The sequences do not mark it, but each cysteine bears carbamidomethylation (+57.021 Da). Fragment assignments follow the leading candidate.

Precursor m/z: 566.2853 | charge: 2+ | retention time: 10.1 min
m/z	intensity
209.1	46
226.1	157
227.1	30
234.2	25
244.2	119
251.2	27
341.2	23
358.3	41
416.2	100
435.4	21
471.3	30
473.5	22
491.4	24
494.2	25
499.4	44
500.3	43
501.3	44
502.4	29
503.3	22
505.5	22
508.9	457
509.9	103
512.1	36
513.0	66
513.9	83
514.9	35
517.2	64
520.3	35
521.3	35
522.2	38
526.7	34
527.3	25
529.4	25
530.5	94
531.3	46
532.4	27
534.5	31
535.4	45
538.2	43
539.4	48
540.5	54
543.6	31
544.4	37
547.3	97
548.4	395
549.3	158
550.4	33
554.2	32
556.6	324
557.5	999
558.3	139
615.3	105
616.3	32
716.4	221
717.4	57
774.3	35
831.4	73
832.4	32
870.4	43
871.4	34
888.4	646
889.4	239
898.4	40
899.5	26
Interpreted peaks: 358.3 y(3) | 471.3 y(4) | 558.3 y(5) | 615.3 y(6) | 716.4 y(7) | 831.4 y(8) | 888.4 y(9) | 508.9 y(10)++ | 416.2 b(4) | 517.2 b(5) | 774.3 b(8) | 341.2 y(3)-NH3 | 226.1 b(2)-H2O or y(2)-H2O | 244.2 y(2) or b(2) | 557.5 precursor-H2O++ | 616.3 y(6) 13C | 717.4 y(7) 13C | 832.4 y(8) 13C | 889.4 y(9) 13C
Putative peptide: DKGDTGSINPK (very strong, 99%)
Mods: none
Molecular formula: C46H78N14O19
Calculated monoisotopic mass: 1130.5568 Da
Share of listed intensity explained: 58%
Neutral mass: 1130.556 Da
Order not shown by the fragments: N9-K11

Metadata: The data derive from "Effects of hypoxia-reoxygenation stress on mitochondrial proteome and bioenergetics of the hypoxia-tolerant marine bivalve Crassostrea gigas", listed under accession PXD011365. Taxon: Magallana gigas. The digestion used trypsin. Fragmentation was done with CID. The fragment scans are low resolution (about ±0.5 m/z).